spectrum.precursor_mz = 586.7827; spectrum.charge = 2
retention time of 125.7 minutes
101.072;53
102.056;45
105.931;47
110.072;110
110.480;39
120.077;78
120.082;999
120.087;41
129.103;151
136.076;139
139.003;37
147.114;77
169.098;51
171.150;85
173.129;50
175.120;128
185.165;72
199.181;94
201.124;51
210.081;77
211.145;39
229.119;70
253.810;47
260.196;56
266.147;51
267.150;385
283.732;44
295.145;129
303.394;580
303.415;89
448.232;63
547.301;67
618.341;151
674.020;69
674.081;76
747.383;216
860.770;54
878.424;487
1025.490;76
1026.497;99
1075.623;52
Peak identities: 175.120 [y1] | 448.232 [y3] | 547.301 [y4] | 618.341 [y5] | 747.383 [y6] | 878.424 [y7] | 1025.490 [y8] | 295.145 [b2] | 267.150 [a2] | 102.056 [imm. E] | 120.082 [imm. F]
Leading candidate: FFMEAVWSR (0.99)
Mass error: +2.0 ppm
Intensity explained: 52%
Protein: Trans-1,2-dihydrobenzene-1,2-diol dehydrogenase (Dmel\CG3609, Q9VQB4)
Protein positions: 121-129
Stretches of unproven order: W7-S8

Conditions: Biological source: Drosophila melanogaster. Protease: trypsin. Fragmentation mode: HCD.